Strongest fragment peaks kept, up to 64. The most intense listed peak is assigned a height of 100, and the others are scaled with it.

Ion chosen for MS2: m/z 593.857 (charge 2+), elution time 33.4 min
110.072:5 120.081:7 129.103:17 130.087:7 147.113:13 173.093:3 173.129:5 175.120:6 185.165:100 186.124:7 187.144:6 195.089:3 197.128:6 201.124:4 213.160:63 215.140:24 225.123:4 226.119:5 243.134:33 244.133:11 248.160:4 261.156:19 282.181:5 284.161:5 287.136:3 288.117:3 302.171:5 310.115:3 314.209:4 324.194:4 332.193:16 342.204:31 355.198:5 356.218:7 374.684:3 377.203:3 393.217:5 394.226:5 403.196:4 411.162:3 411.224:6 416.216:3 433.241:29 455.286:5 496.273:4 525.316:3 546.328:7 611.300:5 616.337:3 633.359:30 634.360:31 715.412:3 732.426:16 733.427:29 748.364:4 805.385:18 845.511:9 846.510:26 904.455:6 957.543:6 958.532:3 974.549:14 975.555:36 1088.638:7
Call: VLELVSITANK
Probability: 99%
Molecular formula: C53H95N13O17
Monoisotopic mass: 1185.6969 Da
Explained intensity: 64%
Cleavages seen: 9 of 10
Precursor neutral mass: 1185.699 Da
Stretches of unproven order: V1-L2
Labelled peaks: y1 147.113 | y2 261.156 | y3 332.193 | y4 433.241 | y5 546.328 | y6 633.359 | y7 732.426 | y8 845.511 | y9 974.549 | b2 213.160 | b3 342.204 | b4 455.286 | y1-H2O 129.103 | y1-NH3 130.087 | y4-NH3 416.216 | y6-NH3 616.337 | b3-H2O 324.194 | a2 185.165 | a3 314.209 | int(TA) 173.093 | int(SI-CO) 173.129 | int(IT-CO) 187.144 | int(IT-H2O) 197.128 | int(SI) 201.124 | int(IT) 215.140 | int(LE-H2O) 225.123 | int(LE) 243.134 | int(SIT-H2O) 284.161 | int(TAN) 287.136 | int(SIT) 302.171 | int(LEL) 356.218

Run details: The material is from Homo sapiens. Sample details: strain: HEK293T; material: cells; treatment: bait: NME4. For digestion, trypsin was used. The instrument was Q Exactive HF, and the fragmentation method was HCD.